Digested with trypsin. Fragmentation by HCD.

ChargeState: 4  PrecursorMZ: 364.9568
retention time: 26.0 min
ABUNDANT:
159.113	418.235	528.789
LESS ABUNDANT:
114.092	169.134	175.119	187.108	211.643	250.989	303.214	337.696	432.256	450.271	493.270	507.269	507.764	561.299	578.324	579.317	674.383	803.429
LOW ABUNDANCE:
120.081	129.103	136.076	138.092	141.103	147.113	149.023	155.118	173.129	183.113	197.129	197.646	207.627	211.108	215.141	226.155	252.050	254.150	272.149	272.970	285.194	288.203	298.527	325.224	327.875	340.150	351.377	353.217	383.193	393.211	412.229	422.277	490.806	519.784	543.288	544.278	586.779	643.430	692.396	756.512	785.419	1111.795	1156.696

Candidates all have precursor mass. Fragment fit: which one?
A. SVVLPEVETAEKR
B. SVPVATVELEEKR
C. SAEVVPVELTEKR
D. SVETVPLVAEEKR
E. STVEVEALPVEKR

B, SVPVATVELEEKR. Matches among the b and y ions: 4 for A, 8 for B, 3 for C, 5 for D and 3 for E.

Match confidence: high, 99%
Peaks accounted for: a2 (159.113) | internal-VP-CO (169.134) | y1 (175.119) | b2 (187.108) | internal-VP (197.129) | y3-H2O++ (207.627) | y4-H2O++ (272.149) | y2 (303.214) | y5++ (337.696) | y6-H2O++ (393.211) | y3 (432.256) | y8-H2O++ (493.270) | y9-H2O++ (528.789) | y4-H2O (543.288) | y4-NH3 (544.278) | y4 (561.299) | y10-H2O++ (578.324) | y5 (674.383) | y6-H2O (785.419) | y6 (803.429)